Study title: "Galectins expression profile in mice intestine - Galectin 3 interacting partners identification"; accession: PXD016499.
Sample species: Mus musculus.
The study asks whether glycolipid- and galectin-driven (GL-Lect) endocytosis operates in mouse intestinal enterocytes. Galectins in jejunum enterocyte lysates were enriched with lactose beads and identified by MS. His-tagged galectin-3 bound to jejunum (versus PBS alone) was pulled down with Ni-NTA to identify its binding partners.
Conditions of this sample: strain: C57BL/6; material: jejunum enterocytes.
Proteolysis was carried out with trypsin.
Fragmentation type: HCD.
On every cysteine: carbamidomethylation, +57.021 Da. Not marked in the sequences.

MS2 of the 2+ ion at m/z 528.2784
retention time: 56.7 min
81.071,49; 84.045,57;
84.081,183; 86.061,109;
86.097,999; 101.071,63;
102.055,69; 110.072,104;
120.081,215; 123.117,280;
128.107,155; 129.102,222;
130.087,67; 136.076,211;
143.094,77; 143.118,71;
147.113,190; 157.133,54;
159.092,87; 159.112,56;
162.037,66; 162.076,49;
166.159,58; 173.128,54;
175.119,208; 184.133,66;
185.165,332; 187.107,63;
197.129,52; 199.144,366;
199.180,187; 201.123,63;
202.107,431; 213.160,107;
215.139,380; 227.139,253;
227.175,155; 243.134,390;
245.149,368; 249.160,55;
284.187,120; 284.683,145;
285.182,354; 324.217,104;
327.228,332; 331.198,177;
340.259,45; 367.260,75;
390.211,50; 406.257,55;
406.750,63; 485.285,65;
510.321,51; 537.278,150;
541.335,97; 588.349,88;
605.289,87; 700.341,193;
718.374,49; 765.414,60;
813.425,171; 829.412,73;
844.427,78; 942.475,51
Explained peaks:
175.119,y1
390.211,y3
537.278,y4
700.341,y5
813.425,y6
942.475,y7
243.134,b2
215.139,a2
84.045,immonium E-18
86.097,immonium L/I
101.071,immonium Q
102.055,immonium E
120.081,immonium F
136.076,immonium Y
Proposed peptides:
  LEIYFQSR (almost certain)
Modifications: none
Monoisotopic mass: 1054.5447 Da
Matched intensity: 33%
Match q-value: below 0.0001
Observed mass: 1054.542 Da